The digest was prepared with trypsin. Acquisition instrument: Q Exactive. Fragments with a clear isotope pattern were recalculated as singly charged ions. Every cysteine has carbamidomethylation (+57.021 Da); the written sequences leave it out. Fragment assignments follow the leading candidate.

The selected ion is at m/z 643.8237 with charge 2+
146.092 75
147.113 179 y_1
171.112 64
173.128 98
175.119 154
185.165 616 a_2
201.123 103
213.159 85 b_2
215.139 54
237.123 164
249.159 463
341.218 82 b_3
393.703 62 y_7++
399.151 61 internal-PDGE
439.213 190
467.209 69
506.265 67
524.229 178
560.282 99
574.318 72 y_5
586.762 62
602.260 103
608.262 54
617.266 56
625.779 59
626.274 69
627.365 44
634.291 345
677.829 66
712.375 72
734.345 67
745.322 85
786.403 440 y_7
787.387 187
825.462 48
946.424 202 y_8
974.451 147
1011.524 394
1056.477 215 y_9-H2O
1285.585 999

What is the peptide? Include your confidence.
LVQCPDGEIQK - 99%

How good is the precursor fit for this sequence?
With a calculated m/z of 643.8241, the error comes to -0.6 ppm.

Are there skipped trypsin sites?
There are none.

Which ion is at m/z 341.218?
m/z 341.218 corresponds to b_3, i.e. the first 3 residues (LVQ), charge 1+.

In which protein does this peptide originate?
RuvB-like 2 (ruvb-2, Q9GZH2), residues 220 to 230.